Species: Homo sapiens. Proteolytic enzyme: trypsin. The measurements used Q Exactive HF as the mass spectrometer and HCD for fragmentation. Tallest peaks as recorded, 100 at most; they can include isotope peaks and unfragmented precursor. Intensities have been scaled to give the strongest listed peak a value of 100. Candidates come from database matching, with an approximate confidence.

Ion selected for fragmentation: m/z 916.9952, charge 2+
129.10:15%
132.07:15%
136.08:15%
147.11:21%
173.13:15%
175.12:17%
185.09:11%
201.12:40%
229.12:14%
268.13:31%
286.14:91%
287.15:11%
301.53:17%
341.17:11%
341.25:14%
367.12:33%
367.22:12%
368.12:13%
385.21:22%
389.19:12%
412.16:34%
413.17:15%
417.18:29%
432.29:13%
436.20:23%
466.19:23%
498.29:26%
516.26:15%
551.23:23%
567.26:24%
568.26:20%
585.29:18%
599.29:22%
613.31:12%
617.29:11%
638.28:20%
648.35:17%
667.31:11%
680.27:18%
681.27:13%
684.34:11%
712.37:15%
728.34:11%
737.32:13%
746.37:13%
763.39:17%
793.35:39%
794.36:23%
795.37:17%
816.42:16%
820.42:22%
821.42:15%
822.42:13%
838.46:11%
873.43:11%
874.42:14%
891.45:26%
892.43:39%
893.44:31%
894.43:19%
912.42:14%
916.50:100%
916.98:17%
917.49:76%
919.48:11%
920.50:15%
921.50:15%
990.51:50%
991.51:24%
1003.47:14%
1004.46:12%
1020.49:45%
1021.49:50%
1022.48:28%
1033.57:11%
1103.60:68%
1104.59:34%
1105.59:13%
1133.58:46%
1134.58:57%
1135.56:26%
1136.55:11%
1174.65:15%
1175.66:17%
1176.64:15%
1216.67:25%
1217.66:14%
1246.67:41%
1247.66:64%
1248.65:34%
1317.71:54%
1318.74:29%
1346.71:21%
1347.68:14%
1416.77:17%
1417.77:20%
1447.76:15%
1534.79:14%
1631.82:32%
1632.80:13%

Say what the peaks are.
- 129.10: y1-H2O+
- 147.11: y1+
- 201.12: a2+
- 229.12: b2+
- 268.13: b3-H2O+
- 286.14: b3+
- 287.15: b3+ isotope
- 417.18: b4+
- 432.29: y4+
- 516.26: b5+
- 599.29: b6-H2O+
- 617.29: b6+
- 648.35: y6+
- 712.37: b7-H2O+
- 746.37: y7-NH3+
- 763.39: y7+
- 873.43: y8-H2O+
- 874.42: y8-NH3+
- 891.45: y8+
- 916.98: precursor++
- 990.51: y9+
- 991.51: y9+ isotope
- 1103.60: y10+
- 1104.59: y10+ isotope
- 1105.59: y10+ 2nd isotope
- 1216.67: y11+
- 1317.71: y12+
- 1416.77: y13+
- 1417.77: y13+ isotope

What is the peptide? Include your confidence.
DLGMVTILVQDTDTALK
Probability correct: 99%

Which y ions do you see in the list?
y1, y4, y6, y7, y8, y9, y10, y11, y12 and y13.

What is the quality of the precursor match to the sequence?
By calculation the m/z is 916.9873, which means an error of +8.6 ppm.